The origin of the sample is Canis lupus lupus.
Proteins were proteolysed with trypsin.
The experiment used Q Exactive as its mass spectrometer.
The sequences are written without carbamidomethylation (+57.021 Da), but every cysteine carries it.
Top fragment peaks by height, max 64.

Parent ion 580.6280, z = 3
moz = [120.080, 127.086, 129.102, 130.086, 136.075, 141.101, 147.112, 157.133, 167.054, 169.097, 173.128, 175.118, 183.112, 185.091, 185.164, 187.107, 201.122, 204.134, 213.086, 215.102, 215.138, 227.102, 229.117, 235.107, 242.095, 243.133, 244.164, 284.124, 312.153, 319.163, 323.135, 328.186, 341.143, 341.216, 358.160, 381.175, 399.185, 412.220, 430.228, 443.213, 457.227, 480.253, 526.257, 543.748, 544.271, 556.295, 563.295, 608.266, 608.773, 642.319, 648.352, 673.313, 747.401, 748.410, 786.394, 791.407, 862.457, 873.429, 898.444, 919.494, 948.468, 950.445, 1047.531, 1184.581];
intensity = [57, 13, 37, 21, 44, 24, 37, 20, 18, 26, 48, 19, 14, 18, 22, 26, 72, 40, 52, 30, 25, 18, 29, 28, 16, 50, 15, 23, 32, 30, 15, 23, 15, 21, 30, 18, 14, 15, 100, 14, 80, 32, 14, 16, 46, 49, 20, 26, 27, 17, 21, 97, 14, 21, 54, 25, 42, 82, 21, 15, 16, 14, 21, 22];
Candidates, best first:
- VDIEVPDVSIENPEGK (confident, 99%)
Modified residues: none
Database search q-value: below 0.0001
Source protein: AHNAK nucleoprotein (AHNAK, A0A8C0MJ24)
Matched peaks: 430.228 = y4+; 673.313 = y6+; 873.429 = y8+; 457.227 = b4+; 786.394 = y7+; 556.295 = b5+; 544.271 = y5+; 204.134 = y2+; 129.102 = y1-H2O+; 147.112 = y1+; 312.153 = internal VPD; 358.160 = internal DIE; 215.102 = b2+; 187.107 = a2+; 284.124 = internal PEG; 328.186 = b3+; 1184.581 = y11+; 130.086 = y1-NH3+; 642.319 = y12++; 341.143 = internal ENP; 412.220 = y4-H2O+; 323.135 = internal ENP-H2O; 399.185 = internal PDVS; 526.257 = y5-H2O+